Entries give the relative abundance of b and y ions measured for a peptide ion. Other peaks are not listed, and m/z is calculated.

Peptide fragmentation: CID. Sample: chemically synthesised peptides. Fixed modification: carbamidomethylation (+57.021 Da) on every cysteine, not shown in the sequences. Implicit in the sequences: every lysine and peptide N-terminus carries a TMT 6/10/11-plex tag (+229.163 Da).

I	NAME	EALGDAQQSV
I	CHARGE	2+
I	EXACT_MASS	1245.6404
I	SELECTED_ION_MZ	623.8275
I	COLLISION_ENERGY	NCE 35
205.118(21) (y2+); 333.177(36) (y3+); 359.213(21) (b1+); 430.250(36) (b2+); 461.235(21) (y4+)
532.273(21) (y5+); 543.334(64) (b3+); 600.355(21) (b4+); 704.321(36) (y7+); 715.382(43) (b5+)
786.419(64) (b6+); 817.405(29) (y8+); 888.442(14) (y9+); 914.478(100) (b7+); 1042.537(79) (b8+)

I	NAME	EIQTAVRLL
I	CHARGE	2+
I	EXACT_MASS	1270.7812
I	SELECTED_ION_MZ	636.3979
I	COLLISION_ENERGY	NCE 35
245.186(2) (y2+); 359.213(25) (b1+); 401.287(4) (y3+); 472.297(14) (b2+); 500.355(16) (y4+)
514.309(100) (b7++); 570.851(17) (b8++); 571.393(27) (y5+); 600.355(14) (b3+); 672.440(10) (y6+)
701.403(10) (b4+); 772.440(28) (b5+); 800.499(17) (y7+); 871.509(17) (b6+); 913.583(24) (y8+)

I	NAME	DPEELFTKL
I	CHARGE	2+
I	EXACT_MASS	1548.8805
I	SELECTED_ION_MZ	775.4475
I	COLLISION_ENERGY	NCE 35
345.197(84) (b1+); 442.250(2) (b2+); 489.360(12) (y2+); 490.305(4) (y6++); 571.292(17) (b3+)
590.407(22) (y3+); 603.353(2) (y8++); 700.335(34) (b4+); 709.900(51) (b8++); 737.476(27) (y4+)
813.419(17) (b5+); 850.560(26) (y5+); 960.488(13) (b6+); 979.603(18) (y6+); 1061.535(6) (b7+)
1108.645(3) (y7+); 1205.698(100) (y8+)

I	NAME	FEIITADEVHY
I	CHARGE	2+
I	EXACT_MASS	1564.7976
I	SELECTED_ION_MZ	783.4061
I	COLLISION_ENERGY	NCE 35
319.140(27) (y2+); 418.208(6) (y3+); 530.769(1) (y9++); 547.251(7) (y4+); 619.365(11) (b3+)
662.278(3) (y5+); 692.869(89) (b10++); 732.449(15) (b4+); 733.315(6) (y6+); 833.497(9) (b5+)
834.363(6) (y7+); 904.534(10) (b6+); 947.447(4) (y8+); 1019.561(32) (b7+); 1148.604(46) (b8+)
1247.672(100) (b9+)

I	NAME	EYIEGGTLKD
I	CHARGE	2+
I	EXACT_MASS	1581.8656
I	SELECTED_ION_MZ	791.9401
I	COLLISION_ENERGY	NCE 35
359.213(55) (b1+); 491.303(25) (y2+); 522.276(76) (b2+); 604.387(18) (y3+); 612.837(1) (y9++)
635.360(61) (b3+); 705.434(16) (y4+); 725.421(100) (b9++); 762.456(28) (y5+); 764.403(90) (b4+)
819.477(96) (y6+); 821.424(25) (b5+); 878.446(13) (b6+); 948.520(66) (y7+); 979.493(19) (b7+)
1061.604(40) (y8+); 1092.578(18) (b8+); 1224.667(40) (y9+)

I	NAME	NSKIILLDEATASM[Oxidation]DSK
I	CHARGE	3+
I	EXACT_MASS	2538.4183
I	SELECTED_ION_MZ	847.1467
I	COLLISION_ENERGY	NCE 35
344.213(4) (b1+); 376.276(22) (y1+); 394.755(3) (b3++); 406.705(1) (y5++); 431.245(1) (b2+)
442.223(3) (y6++); 451.297(6) (b4++); 463.308(29) (y2+); 492.747(3) (y7++); 507.839(21) (b5++)
528.266(1) (y8++); 564.381(27) (b6++); 578.335(17) (y3+); 592.787(3) (y9++); 620.923(25) (b7++)
650.300(1) (y10++); 678.437(96) (b8++); 706.842(3) (y11++); 725.370(13) (y4+); 742.958(44) (b9++)
763.385(3) (y12++); 778.477(35) (b10++); 788.503(6) (b3+); 812.402(42) (y5+); 819.927(100) (y13++)
829.000(45) (b11++); 864.519(13) (b12++); 876.469(4) (y14++); 883.439(17) (y6+); 901.587(6) (b4+)
908.035(25) (b13++); 981.553(6) (b14++); 984.487(17) (y7+); 1014.671(6) (b5+); 1039.066(25) (b15++)
1055.098(3) (y15++); 1055.524(10) (y8+); 1082.582(12) (b16++); 1098.614(3) (y16++); 1127.755(4) (b6+)
1184.567(9) (y9+); 1240.839(3) (b7+); 1299.594(6) (y10+); 1355.866(3) (b8+); 1412.678(1) (y11+)
1484.909(3) (b9+); 1525.762(1) (y12+); 1555.946(3) (b10+)

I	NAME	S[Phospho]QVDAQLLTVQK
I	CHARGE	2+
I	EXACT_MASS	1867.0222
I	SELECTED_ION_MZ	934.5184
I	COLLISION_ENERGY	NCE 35
376.276(23) (y1+); 397.169(9) (b1+); 504.334(32) (y2+); 525.227(1) (b2+); 603.403(21) (y3+)
622.874(3) (y9++); 624.296(13) (b3+); 704.450(52) (y4+); 739.323(61) (b4+); 810.360(12) (b5+)
817.534(36) (y5+); 938.418(2) (b6+); 1051.502(16) (b7+); 1058.677(14) (y7+); 1129.714(100) (y8+)
1164.586(26) (b8+); 1244.741(27) (y9+); 1265.634(1) (b9+); 1343.810(11) (y10+); 1364.702(3) (b10+)
1471.868(19) (y11+); 1492.761(7) (b11+)

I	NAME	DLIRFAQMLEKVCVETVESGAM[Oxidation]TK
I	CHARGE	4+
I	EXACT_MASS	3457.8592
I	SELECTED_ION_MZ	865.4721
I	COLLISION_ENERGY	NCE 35
345.197(3) (b1+); 364.237(1) (b4++); 376.276(14) (y1+); 420.228(3) (y6++); 458.281(1) (b2+)
477.323(21) (y2+); 537.319(3) (b7++); 571.365(1) (b3+); 602.023(3) (b11+++); 602.839(3) (b8++)
624.359(13) (y3+); 635.046(6) (b12+++); 659.381(4) (b9++); 688.390(40) (b13+++); 695.396(6) (y4+)
721.413(17) (b14+++); 723.902(6) (b10++); 752.417(17) (y5+); 764.427(57) (b15+++); 798.109(70) (b16+++)
828.413(1) (y13++); 831.132(57) (b17+++); 838.772(4) (y18+++); 839.449(21) (y6+); 874.535(100) (b5+)
902.531(3) (b11++); 903.157(70) (b19+++); 922.164(21) (b20+++); 945.572(29) (b6+); 952.066(6) (b12++)
968.492(19) (y7+); 994.855(40) (b22+++); 1001.202(1) (y22+++); 1007.042(9) (y14++); 1028.537(11) (b23+++)
1032.081(4) (b13++); 1038.897(4) (y23+++); 1067.560(7) (y8+); 1071.563(4) (y15++); 1073.630(7) (b7+)
1081.615(11) (b14++); 1146.136(14) (b15++); 1168.608(6) (y9+); 1196.660(13) (b16++); 1246.194(10) (b17++)
1297.651(3) (y10+); 1310.716(20) (b18++); 1354.232(7) (b19++); 1382.743(7) (b20++); 1418.261(4) (b21++)

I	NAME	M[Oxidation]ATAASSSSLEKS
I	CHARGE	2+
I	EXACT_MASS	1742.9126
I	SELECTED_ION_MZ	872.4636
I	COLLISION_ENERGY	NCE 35
377.206(12) (b1+); 448.243(9) (b2+); 463.308(41) (y2+); 549.290(12) (b3+); 592.350(16) (y3+)
620.328(16) (b4+); 648.846(1) (y11++); 691.365(20) (b5+); 705.434(15) (y4+); 778.397(12) (b6+)
792.466(19) (y5+); 819.942(100) (b12++); 879.498(15) (y6+); 952.461(4) (b8+); 966.531(31) (y7+)
1039.493(4) (b9+); 1053.562(54) (y8+); 1124.600(41) (y9+); 1152.577(4) (b10+); 1195.637(34) (y10+)
1281.619(23) (b11+); 1296.684(26) (y11+); 1367.722(26) (y12+)

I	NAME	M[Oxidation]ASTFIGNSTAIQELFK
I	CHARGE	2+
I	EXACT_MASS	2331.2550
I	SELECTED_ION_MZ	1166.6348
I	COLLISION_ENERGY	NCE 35
376.276(17) (y1+); 523.344(33) (y2+); 636.428(33) (y3+); 718.901(33) (y11++); 765.471(33) (y4+)
783.391(33) (b5+); 893.529(33) (y5+); 896.475(50) (b6+); 1006.613(17) (y6+); 1077.651(17) (y7+)
1265.730(33) (y9+); 1436.795(100) (y11+); 1439.740(17) (b12+); 1549.879(33) (y12+); 1696.841(33) (b14+)
1956.994(33) (b16+)

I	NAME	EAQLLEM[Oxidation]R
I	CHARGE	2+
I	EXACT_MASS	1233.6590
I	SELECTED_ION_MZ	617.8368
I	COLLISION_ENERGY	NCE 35
322.154(39) (y2+); 359.213(14) (b1+); 430.250(6) (b2+); 451.197(2) (y3+); 558.308(9) (b3+)
564.281(9) (y4+); 671.393(16) (b4+); 677.365(3) (y5+); 784.477(20) (b5+); 805.424(3) (y6+)
876.461(11) (y7+); 913.519(100) (b6+); 1060.555(7) (b7+)

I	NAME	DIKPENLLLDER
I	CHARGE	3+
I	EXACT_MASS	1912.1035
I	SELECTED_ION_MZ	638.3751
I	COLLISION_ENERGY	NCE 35
304.162(30) (y2+); 345.197(3) (b1+); 408.273(4) (b3++); 458.281(1) (b2+); 521.321(5) (b5++)
578.342(5) (b6++); 691.426(9) (b8++); 728.422(2) (y10++); 747.968(5) (b9++); 784.964(6) (y11++)
805.482(100) (b10++); 815.539(2) (b3+); 870.003(10) (b11++); 872.484(2) (y7+); 1098.579(3) (y9+)

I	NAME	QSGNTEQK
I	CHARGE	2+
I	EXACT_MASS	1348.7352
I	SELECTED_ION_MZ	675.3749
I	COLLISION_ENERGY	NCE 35
358.229(36) (b1+); 376.276(31) (y1+); 445.261(15) (b2+); 496.764(3) (y7++); 502.282(8) (b3+)
504.334(58) (y2+); 616.325(21) (b4+); 633.377(23) (y3+); 717.373(14) (b5+); 734.425(10) (y4+)
846.415(69) (b6+); 848.468(10) (y5+); 905.489(26) (y6+); 974.474(30) (b7+); 992.521(100) (y7+)